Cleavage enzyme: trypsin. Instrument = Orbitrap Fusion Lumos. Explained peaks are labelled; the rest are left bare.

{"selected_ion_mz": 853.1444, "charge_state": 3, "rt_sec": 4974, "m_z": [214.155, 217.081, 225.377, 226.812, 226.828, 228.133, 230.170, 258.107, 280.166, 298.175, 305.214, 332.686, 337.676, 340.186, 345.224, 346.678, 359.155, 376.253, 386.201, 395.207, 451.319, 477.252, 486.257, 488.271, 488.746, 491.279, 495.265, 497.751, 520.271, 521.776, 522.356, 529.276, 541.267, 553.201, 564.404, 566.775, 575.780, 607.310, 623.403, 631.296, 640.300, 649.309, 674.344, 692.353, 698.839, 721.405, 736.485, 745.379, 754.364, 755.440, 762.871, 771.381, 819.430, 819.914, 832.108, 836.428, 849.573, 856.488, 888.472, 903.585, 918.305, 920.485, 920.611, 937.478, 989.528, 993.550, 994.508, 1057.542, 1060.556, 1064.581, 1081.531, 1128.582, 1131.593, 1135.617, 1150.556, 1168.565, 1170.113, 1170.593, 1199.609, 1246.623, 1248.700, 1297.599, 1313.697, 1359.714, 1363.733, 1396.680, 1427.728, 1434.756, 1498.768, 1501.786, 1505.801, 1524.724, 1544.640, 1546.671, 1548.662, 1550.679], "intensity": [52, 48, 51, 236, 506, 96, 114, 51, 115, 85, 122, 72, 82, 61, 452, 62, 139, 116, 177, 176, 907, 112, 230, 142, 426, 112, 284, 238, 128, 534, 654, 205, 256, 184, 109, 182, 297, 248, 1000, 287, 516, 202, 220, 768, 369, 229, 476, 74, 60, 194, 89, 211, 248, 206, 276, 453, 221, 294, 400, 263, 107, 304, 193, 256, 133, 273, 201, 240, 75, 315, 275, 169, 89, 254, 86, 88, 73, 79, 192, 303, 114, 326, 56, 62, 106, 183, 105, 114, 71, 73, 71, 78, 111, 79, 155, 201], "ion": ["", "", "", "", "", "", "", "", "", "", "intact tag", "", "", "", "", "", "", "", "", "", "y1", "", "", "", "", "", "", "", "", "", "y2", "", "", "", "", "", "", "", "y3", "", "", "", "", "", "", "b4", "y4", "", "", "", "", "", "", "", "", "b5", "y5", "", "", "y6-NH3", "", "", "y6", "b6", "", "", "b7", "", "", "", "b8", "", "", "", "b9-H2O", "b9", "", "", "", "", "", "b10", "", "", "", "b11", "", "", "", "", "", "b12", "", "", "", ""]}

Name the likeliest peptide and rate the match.
[TMTpro]-TSDLDTGSSEVQIALLTAK[TMTpro]
Match probability: 0.99
Probably co-isolated: [TMTpro]-ADNSPVTAADIAAHTVIM[Oxidation]DGLR [z=3] - y3 345.224, b2 491.279, b4 692.353, b6 888.472, y8 920.485, y9 1057.542, b8 1060.556, y10 1128.582, b9 1131.593, b10 1246.623, y13 1427.728, y14 1498.768, b13 1501.786